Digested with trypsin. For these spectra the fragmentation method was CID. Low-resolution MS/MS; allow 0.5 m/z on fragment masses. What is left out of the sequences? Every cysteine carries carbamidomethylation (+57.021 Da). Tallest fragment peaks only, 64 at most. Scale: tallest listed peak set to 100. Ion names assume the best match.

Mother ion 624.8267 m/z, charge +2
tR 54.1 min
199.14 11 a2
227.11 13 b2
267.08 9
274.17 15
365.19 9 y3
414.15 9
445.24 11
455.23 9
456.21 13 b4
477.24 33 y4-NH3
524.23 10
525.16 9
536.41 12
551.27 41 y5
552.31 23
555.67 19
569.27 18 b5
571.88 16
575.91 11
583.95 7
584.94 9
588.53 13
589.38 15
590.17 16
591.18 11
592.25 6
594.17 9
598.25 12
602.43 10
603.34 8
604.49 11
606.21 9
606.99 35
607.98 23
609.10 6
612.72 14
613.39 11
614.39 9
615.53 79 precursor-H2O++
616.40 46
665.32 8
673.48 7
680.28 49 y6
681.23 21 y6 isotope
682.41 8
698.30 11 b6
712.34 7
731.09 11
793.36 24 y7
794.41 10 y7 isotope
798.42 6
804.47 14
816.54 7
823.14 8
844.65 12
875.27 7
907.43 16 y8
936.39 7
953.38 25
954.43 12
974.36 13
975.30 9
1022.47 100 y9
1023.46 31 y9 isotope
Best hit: LIDNLEGEFAK - 99%
Theoretical neutral mass: 1247.6398 Da
Matched intensity: 45%
Cleavages seen: 6 of 10
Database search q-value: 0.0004
Measured neutral mass: 1247.639 Da
Residues the ladder does not order: G7-E8, F9-K11